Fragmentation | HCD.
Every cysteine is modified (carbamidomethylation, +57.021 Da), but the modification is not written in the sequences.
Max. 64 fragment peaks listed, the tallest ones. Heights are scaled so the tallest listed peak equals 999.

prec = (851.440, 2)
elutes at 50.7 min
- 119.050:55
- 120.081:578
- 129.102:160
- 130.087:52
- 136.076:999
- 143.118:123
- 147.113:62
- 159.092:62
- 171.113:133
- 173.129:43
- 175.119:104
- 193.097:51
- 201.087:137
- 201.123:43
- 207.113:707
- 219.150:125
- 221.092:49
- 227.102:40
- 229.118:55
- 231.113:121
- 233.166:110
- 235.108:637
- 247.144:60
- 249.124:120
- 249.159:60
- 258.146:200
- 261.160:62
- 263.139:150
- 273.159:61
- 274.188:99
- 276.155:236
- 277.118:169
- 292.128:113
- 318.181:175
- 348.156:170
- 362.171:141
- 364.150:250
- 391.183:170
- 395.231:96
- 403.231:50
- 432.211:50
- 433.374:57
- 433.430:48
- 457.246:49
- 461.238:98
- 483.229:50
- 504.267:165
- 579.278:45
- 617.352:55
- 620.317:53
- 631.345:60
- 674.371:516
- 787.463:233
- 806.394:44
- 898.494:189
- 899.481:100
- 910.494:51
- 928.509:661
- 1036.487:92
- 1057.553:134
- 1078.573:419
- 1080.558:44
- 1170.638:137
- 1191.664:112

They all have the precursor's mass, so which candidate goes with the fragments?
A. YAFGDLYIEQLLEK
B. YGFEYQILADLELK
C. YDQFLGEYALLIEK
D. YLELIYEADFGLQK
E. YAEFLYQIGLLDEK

E
Compare the matched b and y ions: 3 for A, 3 for B, 2 for C, 1 for D and 11 for E.

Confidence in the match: 0.99
Peak identities: 120.081 imm(F), 129.102 y1-H2O, 130.087 y1-NH3, 136.076 imm(Y), 143.118 internal IG-CO, 147.113 y1, 171.113 internal IG, 201.087 internal AE, 201.123 internal LD-CO, 207.113 a2, 229.118 internal LD, 233.166 internal FL-CO, 235.108 b2, 249.124 internal EF-CO, 258.146 y2-H2O, 261.160 internal FL, 276.155 y2, 277.118 internal EF, 292.128 internal YQ, 348.156 internal AEF, 364.150 b3, 391.183 y3, 461.238 internal AEFL, 504.267 y4, 617.352 y5, 674.371 y6, 787.463 y7, 898.494 y8-NH3, 1078.573 y9, 1191.664 y10